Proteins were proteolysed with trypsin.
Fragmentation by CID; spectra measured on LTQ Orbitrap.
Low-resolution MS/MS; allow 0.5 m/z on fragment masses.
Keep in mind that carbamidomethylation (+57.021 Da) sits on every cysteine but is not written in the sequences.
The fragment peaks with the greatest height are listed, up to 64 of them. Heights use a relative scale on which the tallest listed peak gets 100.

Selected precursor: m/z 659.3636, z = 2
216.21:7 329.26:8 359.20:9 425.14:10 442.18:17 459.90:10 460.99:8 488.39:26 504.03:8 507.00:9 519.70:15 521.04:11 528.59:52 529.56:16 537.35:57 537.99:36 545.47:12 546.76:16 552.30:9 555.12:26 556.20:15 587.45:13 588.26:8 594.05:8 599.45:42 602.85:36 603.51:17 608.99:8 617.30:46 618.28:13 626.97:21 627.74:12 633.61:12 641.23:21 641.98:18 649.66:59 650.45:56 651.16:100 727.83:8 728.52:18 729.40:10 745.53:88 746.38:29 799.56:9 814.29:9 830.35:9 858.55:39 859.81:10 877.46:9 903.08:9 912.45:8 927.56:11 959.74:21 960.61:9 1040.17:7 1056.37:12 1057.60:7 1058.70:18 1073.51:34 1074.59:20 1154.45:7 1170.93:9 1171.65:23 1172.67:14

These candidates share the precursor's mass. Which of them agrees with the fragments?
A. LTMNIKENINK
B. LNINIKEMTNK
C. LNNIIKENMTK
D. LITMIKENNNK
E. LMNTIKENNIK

LMNTIKENNIK, labeled E. Matches (b and y ions) = 11 for A, 5 for B, 4 for C, 8 for D and 14 for E.

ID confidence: 0.99
Ions assigned: 359.20 b3, 442.18 b4-H2O, 488.39 y4, 537.35 y9 2+, 602.85 y10 2+, 617.30 y5, 618.28 y5 isotope, 728.52 y6-NH3, 729.40 y6-NH3 isotope, 745.53 y6, 746.38 y6 isotope, 830.35 b7, 858.55 y7, 927.56 b8-NH3, 959.74 y8, 960.61 y8 isotope, 1058.70 b9, 1073.51 y9, 1074.59 y9 isotope, 1154.45 b10-NH3, 1171.65 b10, 1172.67 b10 isotope